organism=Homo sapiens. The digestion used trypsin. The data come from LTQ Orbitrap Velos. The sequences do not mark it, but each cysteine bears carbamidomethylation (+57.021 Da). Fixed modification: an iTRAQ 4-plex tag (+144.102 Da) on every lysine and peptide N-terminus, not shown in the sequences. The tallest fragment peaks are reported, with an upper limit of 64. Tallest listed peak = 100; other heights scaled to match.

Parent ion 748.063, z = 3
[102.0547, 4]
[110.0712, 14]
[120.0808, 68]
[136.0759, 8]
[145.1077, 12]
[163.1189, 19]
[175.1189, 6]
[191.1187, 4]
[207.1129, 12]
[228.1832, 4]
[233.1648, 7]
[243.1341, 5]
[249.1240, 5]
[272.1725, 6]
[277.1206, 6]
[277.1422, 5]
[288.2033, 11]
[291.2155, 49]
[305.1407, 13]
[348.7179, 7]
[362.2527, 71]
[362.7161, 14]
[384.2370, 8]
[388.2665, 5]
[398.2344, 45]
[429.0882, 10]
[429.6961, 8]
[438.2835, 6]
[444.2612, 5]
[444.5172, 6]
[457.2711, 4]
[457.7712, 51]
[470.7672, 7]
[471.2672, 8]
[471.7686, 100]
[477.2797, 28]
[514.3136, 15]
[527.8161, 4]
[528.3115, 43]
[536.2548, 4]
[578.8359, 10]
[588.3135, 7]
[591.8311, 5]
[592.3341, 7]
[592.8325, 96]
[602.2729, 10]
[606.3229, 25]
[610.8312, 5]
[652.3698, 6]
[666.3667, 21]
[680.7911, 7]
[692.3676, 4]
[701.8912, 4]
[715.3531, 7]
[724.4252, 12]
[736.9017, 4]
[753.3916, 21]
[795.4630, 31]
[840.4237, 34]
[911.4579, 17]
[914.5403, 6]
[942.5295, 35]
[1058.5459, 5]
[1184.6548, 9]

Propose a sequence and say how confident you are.
SKGYAFIEFASFEDAK [0.99]

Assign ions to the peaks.
471.77 = b(6)^2+, 592.83 = b(8)^2+, 362.25 = y(2), 120.08 = F immonium, 291.22 = y(1), 398.23 = b(5)^2+, 528.31 = b(7)^2+, 942.53 = b(6), 840.42 = y(6), 795.46 = b(5), 477.28 = y(3), 606.32 = y(4), 753.39 = y(5), 666.37 = b(9)^2+, 911.46 = y(7), 362.72 = b(4)^2+, 724.43 = b(4), 1184.65 = b(8), 136.08 = Y immonium, 588.31 = y(4)-H2O, 914.54 = a(6), 277.12 = internal-EF, 243.13 = internal-IE, 249.12 = internal-EF-CO, 701.89 = b(10)^2+, 102.05 = E immonium

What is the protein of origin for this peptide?
Nucleolin (NCL, P19338), residues 522 to 537.

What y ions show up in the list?
y1, y2, y3, y4, y5, y6 and y7.

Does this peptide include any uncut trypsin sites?
Yes, 1: after K2.

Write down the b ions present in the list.
b4, b5, b6, b7, b8, b9 and b10.